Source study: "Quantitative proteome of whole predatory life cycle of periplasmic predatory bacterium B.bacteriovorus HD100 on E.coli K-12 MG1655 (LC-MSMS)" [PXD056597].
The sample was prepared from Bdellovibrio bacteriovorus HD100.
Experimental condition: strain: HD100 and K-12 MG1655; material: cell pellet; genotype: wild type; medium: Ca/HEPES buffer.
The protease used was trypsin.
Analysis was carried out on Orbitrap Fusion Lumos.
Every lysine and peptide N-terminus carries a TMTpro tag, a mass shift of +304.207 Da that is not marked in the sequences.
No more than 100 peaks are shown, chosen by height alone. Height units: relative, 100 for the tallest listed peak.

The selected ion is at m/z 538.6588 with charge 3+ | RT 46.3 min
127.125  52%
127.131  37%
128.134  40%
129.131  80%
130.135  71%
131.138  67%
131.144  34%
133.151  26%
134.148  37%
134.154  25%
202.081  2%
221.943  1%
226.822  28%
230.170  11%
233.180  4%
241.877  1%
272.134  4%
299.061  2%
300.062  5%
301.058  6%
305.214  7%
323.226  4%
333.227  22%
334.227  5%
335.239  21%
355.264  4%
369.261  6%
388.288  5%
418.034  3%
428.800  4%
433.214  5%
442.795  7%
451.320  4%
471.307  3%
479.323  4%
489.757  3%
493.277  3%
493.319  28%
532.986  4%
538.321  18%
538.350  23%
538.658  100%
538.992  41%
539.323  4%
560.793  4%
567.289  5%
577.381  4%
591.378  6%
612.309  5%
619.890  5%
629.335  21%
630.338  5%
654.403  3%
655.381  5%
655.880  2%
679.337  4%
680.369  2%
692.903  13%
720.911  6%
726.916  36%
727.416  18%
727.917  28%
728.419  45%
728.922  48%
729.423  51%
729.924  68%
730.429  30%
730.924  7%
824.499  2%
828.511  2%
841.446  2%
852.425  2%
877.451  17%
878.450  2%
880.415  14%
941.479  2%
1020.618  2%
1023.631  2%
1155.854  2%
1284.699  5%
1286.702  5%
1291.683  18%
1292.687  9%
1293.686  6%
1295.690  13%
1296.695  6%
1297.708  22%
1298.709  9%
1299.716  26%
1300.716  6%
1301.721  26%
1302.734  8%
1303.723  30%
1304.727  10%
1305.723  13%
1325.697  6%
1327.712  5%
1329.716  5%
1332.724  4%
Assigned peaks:
ion	m/z
y4	433.214
y6	629.335
y8	877.451
b1^2	369.261
b2^2	442.795
b3^2	493.319
b5^2	591.378
b6^2	619.890
y2-NH3	272.134
y6-NH3	612.309
b7-H2O^2	654.403
parent-NH3^3	532.986
parent^3	538.658
cleaved tag	305.214
reporter	127.125
reporter	127.131
reporter	128.134
reporter	129.131
reporter	130.135
reporter	131.138
reporter	131.144
reporter	133.151
reporter	134.148
reporter	134.154
parent^3 isotope	538.992
parent^3 2nd isotope	539.323
y6 isotope	630.338
y8 isotope	878.450
Proposed peptide: KFTPVGSNR (high)
Mods: only the fixed ones | Formula: C60[13C]14H122N16[15N]4O19 | Precursor mass error: -0.0 ppm | Protein: Acetoacetate metabolism regulatory protein atoC (atoC, Q6MMW8) | Residues: 268-276 | Species: Bdellovibrio bacteriovorus | Observed mass: 1612.955 Da